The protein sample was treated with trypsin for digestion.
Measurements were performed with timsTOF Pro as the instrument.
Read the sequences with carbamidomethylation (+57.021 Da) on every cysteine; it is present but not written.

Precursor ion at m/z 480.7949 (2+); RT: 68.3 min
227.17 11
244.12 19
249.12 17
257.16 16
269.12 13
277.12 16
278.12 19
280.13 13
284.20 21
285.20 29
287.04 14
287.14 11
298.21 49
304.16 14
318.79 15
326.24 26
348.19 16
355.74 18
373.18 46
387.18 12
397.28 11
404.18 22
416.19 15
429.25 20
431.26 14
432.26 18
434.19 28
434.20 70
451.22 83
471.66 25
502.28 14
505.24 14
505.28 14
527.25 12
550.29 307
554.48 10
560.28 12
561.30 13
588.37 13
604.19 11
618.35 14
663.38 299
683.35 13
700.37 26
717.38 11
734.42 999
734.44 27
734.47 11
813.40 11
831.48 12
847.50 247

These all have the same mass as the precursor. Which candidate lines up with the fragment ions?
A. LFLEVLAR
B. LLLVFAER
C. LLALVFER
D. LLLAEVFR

Chosen: C (LLALVFER).

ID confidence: confident
Peak annotations: 304.16 y2, 451.22 y3, 550.29 y4, 663.38 y5, 734.42 y6, 847.50 y7, 227.17 b2, 298.21 b3, 434.20 y3-NH3, 717.38 y6-NH3, 249.12 FE-CO internal, 277.12 FE internal, 284.20 ALV internal, 397.28 LALV internal, 431.26 ALVF internal